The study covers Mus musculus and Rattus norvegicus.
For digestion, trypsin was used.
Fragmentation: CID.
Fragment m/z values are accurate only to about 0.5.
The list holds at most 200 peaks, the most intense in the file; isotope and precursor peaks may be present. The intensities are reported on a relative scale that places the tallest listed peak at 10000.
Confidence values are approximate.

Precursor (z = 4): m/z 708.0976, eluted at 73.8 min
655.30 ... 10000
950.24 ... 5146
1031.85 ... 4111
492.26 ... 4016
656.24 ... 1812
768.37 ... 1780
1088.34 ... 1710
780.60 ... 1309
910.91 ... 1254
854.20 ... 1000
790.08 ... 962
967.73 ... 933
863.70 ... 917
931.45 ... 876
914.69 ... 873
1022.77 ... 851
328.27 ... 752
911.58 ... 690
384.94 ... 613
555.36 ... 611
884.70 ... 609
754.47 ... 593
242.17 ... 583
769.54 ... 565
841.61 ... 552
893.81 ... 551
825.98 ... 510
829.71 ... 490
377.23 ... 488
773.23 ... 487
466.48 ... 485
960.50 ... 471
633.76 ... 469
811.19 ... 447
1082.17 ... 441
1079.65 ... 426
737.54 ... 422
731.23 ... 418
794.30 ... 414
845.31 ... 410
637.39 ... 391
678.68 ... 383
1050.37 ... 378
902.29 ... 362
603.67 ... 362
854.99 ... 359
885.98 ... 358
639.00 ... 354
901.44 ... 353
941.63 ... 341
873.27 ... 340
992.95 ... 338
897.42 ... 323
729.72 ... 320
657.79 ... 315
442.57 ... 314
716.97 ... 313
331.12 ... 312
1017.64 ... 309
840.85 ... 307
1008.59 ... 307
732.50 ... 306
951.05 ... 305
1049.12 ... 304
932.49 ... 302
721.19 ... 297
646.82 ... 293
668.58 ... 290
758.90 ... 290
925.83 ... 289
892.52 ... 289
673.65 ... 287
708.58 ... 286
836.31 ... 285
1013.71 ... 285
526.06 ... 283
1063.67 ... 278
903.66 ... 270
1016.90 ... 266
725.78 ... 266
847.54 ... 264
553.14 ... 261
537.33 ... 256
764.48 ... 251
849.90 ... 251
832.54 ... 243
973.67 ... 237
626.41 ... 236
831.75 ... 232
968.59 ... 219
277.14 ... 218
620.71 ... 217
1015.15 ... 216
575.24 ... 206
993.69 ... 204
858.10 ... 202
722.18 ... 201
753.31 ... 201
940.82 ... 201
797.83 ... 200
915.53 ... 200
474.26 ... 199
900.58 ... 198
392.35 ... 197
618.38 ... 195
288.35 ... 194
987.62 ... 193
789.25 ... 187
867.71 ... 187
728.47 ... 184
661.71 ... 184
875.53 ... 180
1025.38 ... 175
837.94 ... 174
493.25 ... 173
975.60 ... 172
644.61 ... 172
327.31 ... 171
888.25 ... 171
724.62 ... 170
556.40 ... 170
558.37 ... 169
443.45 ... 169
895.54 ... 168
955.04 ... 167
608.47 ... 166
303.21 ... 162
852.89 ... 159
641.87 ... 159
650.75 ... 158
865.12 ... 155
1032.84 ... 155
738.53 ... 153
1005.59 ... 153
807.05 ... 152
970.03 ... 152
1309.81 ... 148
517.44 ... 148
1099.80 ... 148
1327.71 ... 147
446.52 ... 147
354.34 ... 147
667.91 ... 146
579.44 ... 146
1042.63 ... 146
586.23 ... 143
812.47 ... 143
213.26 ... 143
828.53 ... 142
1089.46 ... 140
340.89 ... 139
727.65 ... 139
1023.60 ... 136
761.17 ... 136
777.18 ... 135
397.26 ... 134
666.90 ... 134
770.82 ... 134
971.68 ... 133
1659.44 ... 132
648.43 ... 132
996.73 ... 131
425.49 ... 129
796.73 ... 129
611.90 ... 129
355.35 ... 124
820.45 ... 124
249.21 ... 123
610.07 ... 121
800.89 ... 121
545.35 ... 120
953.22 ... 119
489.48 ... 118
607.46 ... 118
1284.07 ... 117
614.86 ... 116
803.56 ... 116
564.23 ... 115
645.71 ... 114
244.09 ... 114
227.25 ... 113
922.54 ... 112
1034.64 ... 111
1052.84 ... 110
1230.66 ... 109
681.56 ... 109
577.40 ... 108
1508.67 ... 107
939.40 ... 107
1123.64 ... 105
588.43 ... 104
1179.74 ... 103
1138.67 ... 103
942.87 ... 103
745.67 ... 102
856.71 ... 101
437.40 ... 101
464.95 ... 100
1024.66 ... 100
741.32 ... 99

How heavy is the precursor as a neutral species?
It comes to 2828.361 Da, via (m/z − 1.00728) × 4.

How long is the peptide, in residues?
23 residues in total.

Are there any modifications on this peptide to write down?
Modifications to report: none.

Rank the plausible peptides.
1. GALLSLIEYYQWDKFAYLYDSDR | 0.99

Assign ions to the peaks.
y5 at 655.30 | b16++ at 950.24 | b17++ at 1031.85 | y4 at 492.26 | y5 isotope at 656.24 | y6 at 768.37 | b18++ at 1088.34 | y13++ at 854.20 | y12++ at 790.08 | y20+++ at 863.70 | y7 at 931.45 | b15++ at 914.69 | b17-H2O++ at 1022.77 | b6 at 555.36 | b3 at 242.17 | y3 at 377.23 | b9 at 960.50 | y7 isotope at 932.49 | b7 at 668.58 | b6-H2O at 537.33 | b11++ at 626.41 | y4 isotope at 493.25 | b6 isotope at 556.40

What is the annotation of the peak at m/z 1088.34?
The ion b18++ gives the peak at m/z 1088.34; it corresponds to the first 18 residues (GALLSLIEYYQWDKFAYL), charge 2+.

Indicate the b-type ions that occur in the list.
b3, b6, b7, b9, b11, b15, b16, b17 and b18.

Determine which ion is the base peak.
The peak at m/z 655.30 is the ion y5, which here means the last 5 residues (YDSDR), charge 1+.

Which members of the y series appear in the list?
y3, y4, y5, y6, y7, y12, y13 and y20.